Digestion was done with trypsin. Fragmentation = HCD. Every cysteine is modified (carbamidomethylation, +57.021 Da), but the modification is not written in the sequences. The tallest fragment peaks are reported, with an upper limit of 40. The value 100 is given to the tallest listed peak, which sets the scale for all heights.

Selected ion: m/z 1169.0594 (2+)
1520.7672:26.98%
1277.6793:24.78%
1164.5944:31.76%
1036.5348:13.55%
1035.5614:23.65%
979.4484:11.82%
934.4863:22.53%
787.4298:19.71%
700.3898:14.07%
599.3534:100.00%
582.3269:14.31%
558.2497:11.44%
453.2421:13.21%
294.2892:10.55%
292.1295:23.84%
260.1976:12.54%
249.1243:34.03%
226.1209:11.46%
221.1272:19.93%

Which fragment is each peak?
599.3534: y5; 249.1243: b2; 1164.5944: y10; 1520.7672: y13; 1277.6793: y11; 292.1295: int YQ; 221.1272: a2; 787.4298: y7; 582.3269: y5-NH3; 260.1976: y2; 226.1209: int PQ

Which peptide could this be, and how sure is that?
#1 TFYQNYNEIETFSTPQNLK (secure, 99%)

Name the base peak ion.
mz=599.3534; ion=y5; description=the last 5 residues (PQNLK), charge 1+